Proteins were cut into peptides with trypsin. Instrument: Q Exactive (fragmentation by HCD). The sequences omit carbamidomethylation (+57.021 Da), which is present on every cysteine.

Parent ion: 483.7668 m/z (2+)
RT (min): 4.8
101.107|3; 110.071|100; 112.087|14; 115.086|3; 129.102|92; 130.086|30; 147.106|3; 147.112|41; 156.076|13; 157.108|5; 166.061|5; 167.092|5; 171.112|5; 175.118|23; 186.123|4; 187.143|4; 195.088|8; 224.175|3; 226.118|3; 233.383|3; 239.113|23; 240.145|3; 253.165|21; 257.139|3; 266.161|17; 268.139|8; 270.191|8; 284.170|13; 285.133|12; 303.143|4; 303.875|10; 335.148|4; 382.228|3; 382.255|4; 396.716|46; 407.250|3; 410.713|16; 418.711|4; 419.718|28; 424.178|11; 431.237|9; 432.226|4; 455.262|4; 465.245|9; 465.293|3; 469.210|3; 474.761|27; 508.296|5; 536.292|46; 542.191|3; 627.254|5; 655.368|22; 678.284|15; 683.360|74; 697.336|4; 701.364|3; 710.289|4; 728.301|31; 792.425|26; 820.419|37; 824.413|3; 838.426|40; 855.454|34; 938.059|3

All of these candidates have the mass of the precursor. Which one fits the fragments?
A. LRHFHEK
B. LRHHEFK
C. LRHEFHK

C, peptide LRHEFHK.

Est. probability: 0.99
Fragment matches:
- 101.107: imm(K)
- 110.071: imm(H)
- 112.087: imm(R-NH3)
- 129.102: y(1)-H2O
- 130.086: y(1)-NH3
- 147.112: y(1)
- 253.165: b(2)-NH3
- 257.139: FH-CO internal
- 266.161: y(2)-H2O
- 270.191: b(2)
- 284.170: y(2)
- 285.133: FH internal
- 407.250: b(3)
- 410.713: b(6)(2+)
- 418.711: y(6)-NH3(2+)
- 431.237: y(3)
- 474.761: parent-H2O(2+)
- 508.296: a(4)
- 536.292: b(4)
- 655.368: a(5)
- 683.360: b(5)
- 697.336: y(5)
- 792.425: a(6)
- 820.419: b(6)